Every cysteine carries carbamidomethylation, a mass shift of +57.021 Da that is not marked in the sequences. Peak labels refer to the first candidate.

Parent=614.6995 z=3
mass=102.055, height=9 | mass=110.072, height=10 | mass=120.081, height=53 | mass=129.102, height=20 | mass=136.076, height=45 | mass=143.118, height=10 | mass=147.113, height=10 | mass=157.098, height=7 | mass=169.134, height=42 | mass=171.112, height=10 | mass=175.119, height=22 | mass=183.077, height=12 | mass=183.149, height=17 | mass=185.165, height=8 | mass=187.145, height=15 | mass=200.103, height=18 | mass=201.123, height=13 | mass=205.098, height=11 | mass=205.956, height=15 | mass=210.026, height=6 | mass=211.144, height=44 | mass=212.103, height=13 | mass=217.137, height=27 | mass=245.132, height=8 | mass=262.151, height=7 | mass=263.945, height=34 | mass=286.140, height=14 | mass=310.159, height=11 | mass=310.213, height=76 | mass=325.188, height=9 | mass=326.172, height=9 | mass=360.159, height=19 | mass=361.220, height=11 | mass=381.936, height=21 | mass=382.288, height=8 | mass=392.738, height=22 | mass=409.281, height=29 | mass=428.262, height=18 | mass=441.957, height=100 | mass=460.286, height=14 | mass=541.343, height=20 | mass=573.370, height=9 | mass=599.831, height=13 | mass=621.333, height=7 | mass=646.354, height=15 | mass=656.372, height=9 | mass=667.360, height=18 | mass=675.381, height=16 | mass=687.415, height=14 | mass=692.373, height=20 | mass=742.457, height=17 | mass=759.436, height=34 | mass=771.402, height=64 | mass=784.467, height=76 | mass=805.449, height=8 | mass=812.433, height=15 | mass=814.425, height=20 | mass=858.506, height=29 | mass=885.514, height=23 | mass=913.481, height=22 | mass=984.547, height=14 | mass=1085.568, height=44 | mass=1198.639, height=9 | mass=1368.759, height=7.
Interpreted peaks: 120.081 (F immonium); 175.119 (y1); 262.151 (y2); 325.188 (int PNL); 361.220 (y3); 392.738 (y7 2+); 460.286 (y4); 573.370 (y5); 646.354 (b6); 687.415 (y6); 759.436 (b7); 784.467 (y7); 858.506 (b8); 885.514 (y8)
Rank 1: KFGVDVLVVTPNLVVSR
Confidence: high
Mods: none
Error: -0.4 ppm
Share of listed intensity explained: 25%
Backbone bonds with an ion: 11 of 16
Source protein: Short-chain dehydrogenase, putative (Tb05.30H13.140, Q57VE2)
Protein positions: 217-233
Neutral mass: 1841.077 Da

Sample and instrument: Sample from Trypanosoma brucei. Recorded for this sample: material: cells; time: bloodstream form. Proteolysis: trypsin. Spectrometer: Q Exactive. Processing: isotope clusters collapsed and converted to charge 1; other peaks left as measured.